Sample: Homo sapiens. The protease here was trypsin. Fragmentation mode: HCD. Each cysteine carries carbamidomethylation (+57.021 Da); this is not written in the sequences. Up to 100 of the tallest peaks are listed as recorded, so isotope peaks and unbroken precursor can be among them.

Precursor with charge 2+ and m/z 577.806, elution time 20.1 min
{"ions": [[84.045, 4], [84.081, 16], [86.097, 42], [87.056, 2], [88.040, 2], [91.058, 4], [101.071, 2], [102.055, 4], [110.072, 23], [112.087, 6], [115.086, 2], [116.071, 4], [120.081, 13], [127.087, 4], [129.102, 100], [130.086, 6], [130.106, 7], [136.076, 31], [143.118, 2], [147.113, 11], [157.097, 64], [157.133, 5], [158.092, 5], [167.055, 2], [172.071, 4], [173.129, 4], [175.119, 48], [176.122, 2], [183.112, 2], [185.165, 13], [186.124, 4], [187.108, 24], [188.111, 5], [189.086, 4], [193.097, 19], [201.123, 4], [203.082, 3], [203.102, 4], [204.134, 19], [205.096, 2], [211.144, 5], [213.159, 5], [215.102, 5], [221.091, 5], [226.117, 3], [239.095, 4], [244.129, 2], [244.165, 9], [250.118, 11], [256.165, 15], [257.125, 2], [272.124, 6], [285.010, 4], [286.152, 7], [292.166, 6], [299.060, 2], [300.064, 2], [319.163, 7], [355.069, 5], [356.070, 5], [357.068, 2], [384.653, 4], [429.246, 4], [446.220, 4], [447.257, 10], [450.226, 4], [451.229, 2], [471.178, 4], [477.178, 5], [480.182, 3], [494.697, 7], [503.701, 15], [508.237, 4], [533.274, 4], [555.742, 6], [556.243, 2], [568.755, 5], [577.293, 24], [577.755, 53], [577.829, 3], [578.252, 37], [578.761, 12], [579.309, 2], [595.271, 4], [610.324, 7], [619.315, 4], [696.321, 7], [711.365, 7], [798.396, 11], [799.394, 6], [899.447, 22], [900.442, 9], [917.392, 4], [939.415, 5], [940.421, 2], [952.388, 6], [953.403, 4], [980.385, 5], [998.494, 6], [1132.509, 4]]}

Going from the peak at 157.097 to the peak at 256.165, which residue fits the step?
Gap 99.068: valine (V), residue mass 99.068.

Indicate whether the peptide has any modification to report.
Yes. What should be reported: carbamylation on the N-terminus.

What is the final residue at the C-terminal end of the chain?
Lysine (K)

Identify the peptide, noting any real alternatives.
(carb)-IVTSTYKDGK
ID confidence: high
Alternative assignments: nothing close

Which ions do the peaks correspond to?
84.081 [immonium K-NH3], 86.097 [immonium L/I], 88.040 [immonium D], 129.102 [a1], 130.086 [y1-NH3], 130.106 [a1 M+1], 136.076 [immonium Y], 147.113 [y1], 157.097 [b1], 173.129 [int(VT-CO)], 183.112 [int(VT-H2O)], 186.124 [y2-H2O], 187.108 [y2-NH3], 188.111 [y2-NH3 M+1], 189.086 [int(TS)], 201.123 [int(VT)], 204.134 [y2], 244.129 [int(KD)], 256.165 [b2], 292.166 [int(YK)], 319.163 [y3], 429.246 [y4-H2O], 447.257 [y4], 450.226 [y8++], 508.237 [int(TYKD)], 610.324 [y5], 711.365 [y6], 798.396 [y7], 799.394 [y7 M+1], 899.447 [y8], 900.442 [y8 M+1]

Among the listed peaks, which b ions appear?
b1 and b2.

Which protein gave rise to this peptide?
Cathepsin Z (CTSZ, Q9UBR2), residues 275 to 284.

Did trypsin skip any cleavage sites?
Yes, 1; the enzyme did not cut after K7.